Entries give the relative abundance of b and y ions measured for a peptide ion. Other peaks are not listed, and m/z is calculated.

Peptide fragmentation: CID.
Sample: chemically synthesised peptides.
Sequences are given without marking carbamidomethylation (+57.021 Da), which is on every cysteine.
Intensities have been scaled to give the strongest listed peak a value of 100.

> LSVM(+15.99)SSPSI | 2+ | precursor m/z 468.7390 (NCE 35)
	132.102 / 1 [y1]
	201.123 / 3 [b2]
	219.134 / 9 [y2]
	300.192 / 1 [b3]
	316.187 / 100 [y3]
	403.219 / 75 [y4]
	447.227 / 51 [b4]
	490.251 / 35 [y5]
	534.259 / 24 [b5]
	621.291 / 58 [b6]
	637.286 / 6 [y6]
	718.344 / 8 [b7]
	736.355 / 3 [y7]
	805.376 / 41 [b8]
	823.387 / 2 [y8]

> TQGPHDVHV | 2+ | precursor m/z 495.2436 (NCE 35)
	230.114 / 25 [b2]
	235.124 / 1 [y4++]
	255.145 / 11 [y2]
	261.127 / 1 [b5++]
	287.135 / 6 [b3]
	303.653 / 4 [y5++]
	352.180 / 2 [y6++]
	354.214 / 40 [y3]
	368.175 / 1 [b7++]
	380.690 / 31 [y7++]
	384.188 / 1 [b4]
	436.704 / 100 [b8++]
	444.720 / 3 [y8++]
	469.241 / 53 [y4]
	521.247 / 5 [b5]
	606.299 / 4 [y5]
	636.274 / 49 [b6]
	703.352 / 12 [y6]
	735.342 / 10 [b7]
	760.374 / 72 [y7]
	872.401 / 4 [b8]

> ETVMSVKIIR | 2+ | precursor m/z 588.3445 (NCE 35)
	175.119 / 8 [y1]
	231.098 / 5 [b2]
	288.203 / 15 [y2]
	314.729 / 2 [y5++]
	330.166 / 15 [b3]
	358.245 / 14 [y6++]
	388.205 / 1 [b7++]
	401.287 / 42 [y3]
	423.765 / 42 [y7++]
	461.206 / 3 [b4]
	473.299 / 68 [y8++]
	501.289 / 1 [b9++]
	523.823 / 42 [y9++]
	529.382 / 61 [y4]
	548.238 / 6 [b5]
	628.450 / 39 [y5]
	647.307 / 2 [b6]
	715.482 / 100 [y6]
	775.402 / 3 [b7]
	846.523 / 77 [y7]
	888.486 / 7 [b8]
	945.591 / 22 [y8]
	1001.570 / 9 [b9]
	1046.639 / 1 [y9]

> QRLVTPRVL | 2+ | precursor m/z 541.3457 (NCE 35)
	231.170 / 3 [y2]
	249.163 / 1 [b4++]
	285.167 / 15 [b2]
	293.190 / 1 [y5++]
	348.214 / 2 [b6++]
	387.271 / 2 [y3]
	398.251 / 4 [b3]
	399.266 / 1 [y7++]
	426.264 / 100 [b7++]
	475.798 / 54 [b8++]
	477.316 / 12 [y8++]
	497.319 / 16 [b4]
	585.372 / 25 [y5]
	598.367 / 24 [b5]
	684.440 / 20 [y6]
	695.420 / 1 [b6]
	797.524 / 49 [y7]
	851.521 / 1 [b7]
	950.589 / 2 [b8]

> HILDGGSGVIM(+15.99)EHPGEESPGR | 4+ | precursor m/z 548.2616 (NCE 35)
	165.100 / 1 [y3++]
	175.119 / 1 [y1]
	232.140 / 1 [y2]
	251.150 / 1 [b2]
	273.138 / 1 [y5++]
	297.156 / 1 [b6++]
	322.486 / 2 [y9+++]
	329.193 / 1 [y3]
	337.659 / 1 [y6++]
	340.672 / 1 [b7++]
	364.234 / 1 [b3]
	365.500 / 1 [y10+++]
	369.182 / 5 [b8++]
	414.512 / 3 [y11+++]
	414.696 / 3 [y8++]
	416.225 / 1 [y4]
	418.717 / 22 [b9++]
	452.207 / 25 [y12+++]
	475.259 / 6 [b10++]
	479.261 / 2 [b4]
	483.225 / 3 [y9++]
	485.230 / 5 [y13+++]
	487.238 / 1 [b14+++]
	504.237 / 9 [y14+++]
	506.245 / 1 [b15+++]
	533.247 / 5 [y15+++]
	536.283 / 12 [b5]
	552.255 / 1 [y16+++]
	571.262 / 1 [y17+++]
	592.274 / 1 [b17+++]
	593.304 / 2 [b6]
	609.604 / 1 [y18+++]
	613.298 / 2 [b12++]
	621.264 / 20 [y11++]
	621.284 / 20 [b18+++]
	647.299 / 3 [y19+++]
	653.635 / 1 [b19+++]
	672.642 / 2 [b20+++]
	677.806 / 100 [y12++]
	680.336 / 6 [b7]
	681.827 / 1 [b13++]
	684.993 / 1 [y20+++]
	727.341 / 15 [y13++]
	730.354 / 4 [b14++]
	731.332 / 2 [y7]
	737.358 / 16 [b8]
	755.851 / 8 [y14++]
	758.864 / 1 [b15++]
	799.367 / 1 [y15++]
	827.878 / 1 [y16++]
	828.385 / 2 [y8]
	836.426 / 5 [b9]
	856.389 / 1 [y17++]
	913.902 / 1 [y18++]
	931.423 / 1 [b18++]
	949.510 / 1 [b10]
	965.444 / 1 [y9]
	1008.460 / 1 [b20++]